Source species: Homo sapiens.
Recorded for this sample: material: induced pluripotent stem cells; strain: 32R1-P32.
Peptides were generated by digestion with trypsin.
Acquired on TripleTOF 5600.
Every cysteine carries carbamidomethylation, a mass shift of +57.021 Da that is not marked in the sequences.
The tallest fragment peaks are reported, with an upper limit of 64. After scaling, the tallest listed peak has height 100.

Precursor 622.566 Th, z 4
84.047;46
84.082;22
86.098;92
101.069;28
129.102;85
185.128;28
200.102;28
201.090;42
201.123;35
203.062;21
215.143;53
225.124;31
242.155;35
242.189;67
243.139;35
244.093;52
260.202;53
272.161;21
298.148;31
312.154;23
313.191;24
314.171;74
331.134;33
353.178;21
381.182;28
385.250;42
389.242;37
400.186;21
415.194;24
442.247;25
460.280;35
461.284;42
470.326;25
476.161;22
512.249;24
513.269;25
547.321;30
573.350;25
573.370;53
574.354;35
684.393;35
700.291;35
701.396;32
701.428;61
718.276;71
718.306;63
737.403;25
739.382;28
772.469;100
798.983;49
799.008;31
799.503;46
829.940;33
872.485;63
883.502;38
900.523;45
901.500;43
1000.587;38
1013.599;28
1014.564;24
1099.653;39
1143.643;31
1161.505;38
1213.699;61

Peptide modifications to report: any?
Modifications to report: none.

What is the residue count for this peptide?
23 residues.

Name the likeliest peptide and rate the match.
LEGDSTDLSDQIAELQAQIAELK, 99%

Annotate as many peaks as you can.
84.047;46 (?)
84.082;22 (K-NH3 immonium)
86.098;92 (L/I immonium)
101.069;28 (?)
129.102;85 (y1-H2O)
185.128;28 (?)
200.102;28 (?)
201.090;42 (?)
201.123;35 (?)
203.062;21 (?)
215.143;53 (a2)
225.124;31 (b2-H2O)
242.155;35 (?)
242.189;67 (y2-H2O)
243.139;35 (b2)
244.093;52 (?)
260.202;53 (y2)
272.161;21 (a3)
298.148;31 (?)
312.154;23 (?)
313.191;24 (internal QIA)
314.171;74 (?)
331.134;33 (?)
353.178;21 (?)
381.182;28 (?)
385.250;42 (?)
389.242;37 (y3)
400.186;21 (?)
415.194;24 (b4)
442.247;25 (y8-NH3++)
460.280;35 (y4)
461.284;42 (?)
470.326;25 (?)
476.161;22 (?)
512.249;24 (?)
513.269;25 (?)
547.321;30 (?)
573.350;25 (?)
573.370;53 (y5)
574.354;35 (?)
684.393;35 (y6-NH3)
700.291;35 (b7-H2O)
701.396;32 (?)
701.428;61 (y6)
718.276;71 (?)
718.306;63 (b7)
737.403;25 (?)
739.382;28 (?)
772.469;100 (y7)
798.983;49 (?)
799.008;31 (?)
799.503;46 (?)
829.940;33 (?)
872.485;63 (?)
883.502;38 (y8-NH3)
900.523;45 (y8)
901.500;43 (?)
1000.587;38 (?)
1013.599;28 (y9)
1014.564;24 (?)
1099.653;39 (?)
1143.643;31 (?)
1161.505;38 (b11)
1213.699;61 (y11)